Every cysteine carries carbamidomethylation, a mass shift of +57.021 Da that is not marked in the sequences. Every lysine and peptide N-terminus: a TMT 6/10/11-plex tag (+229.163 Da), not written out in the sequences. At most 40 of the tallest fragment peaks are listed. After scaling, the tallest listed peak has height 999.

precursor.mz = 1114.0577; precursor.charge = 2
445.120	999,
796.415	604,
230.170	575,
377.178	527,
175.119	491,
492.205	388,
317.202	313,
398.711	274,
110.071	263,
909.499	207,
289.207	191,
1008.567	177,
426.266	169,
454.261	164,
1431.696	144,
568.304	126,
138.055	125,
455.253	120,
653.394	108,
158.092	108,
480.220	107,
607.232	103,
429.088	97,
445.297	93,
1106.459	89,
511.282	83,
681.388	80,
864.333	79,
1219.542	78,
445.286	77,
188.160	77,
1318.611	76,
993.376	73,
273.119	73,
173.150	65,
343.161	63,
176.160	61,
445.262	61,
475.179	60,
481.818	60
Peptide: SHGGLDIVIIEQEDDSDR, very strong
Calculated mass: 2226.0967 Da
Mass error: +1.9 ppm
Intensity explained: 71%
Cleavages seen: 15 of 17
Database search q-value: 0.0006
Organism: Homo sapiens
Precursor neutral mass: 2226.101 Da
Peptide ends: one end was not made by the enzyme
Labelled peaks:
| m/z | ion |
|---|---|
| 110.071 | H immonium |
| 158.092 | y1-NH3 |
| 175.119 | y1 |
| 230.170 | cleaved tag |
| 273.119 | y2-NH3 |
| 289.207 | a1 |
| 317.202 | b1 |
| 343.161 | int. GGLD |
| 377.178 | y3 |
| 426.266 | a2 |
| 454.261 | b2 |
| 475.179 | y4-NH3 |
| 492.205 | y4 |
| 511.282 | b3 |
| 568.304 | b4 |
| 607.232 | y5 |
| 653.394 | a5 |
| 681.388 | b5 |
| 796.415 | b6 |
| 864.333 | y7 |
| 909.499 | b7 |
| 993.376 | y8 |
| 1008.567 | b8 |
| 1106.459 | y9 |
| 1219.542 | y10 |
| 1318.611 | y11 |
| 1431.696 | y12 |

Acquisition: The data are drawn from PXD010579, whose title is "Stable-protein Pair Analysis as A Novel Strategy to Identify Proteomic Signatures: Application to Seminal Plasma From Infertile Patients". The sample was sourced from Homo sapiens. Conditions of this sample: material: seminal plasma. Proteolysis was carried out with trypsin. Fragmentation: HCD; instrument: LTQ Orbitrap Velos.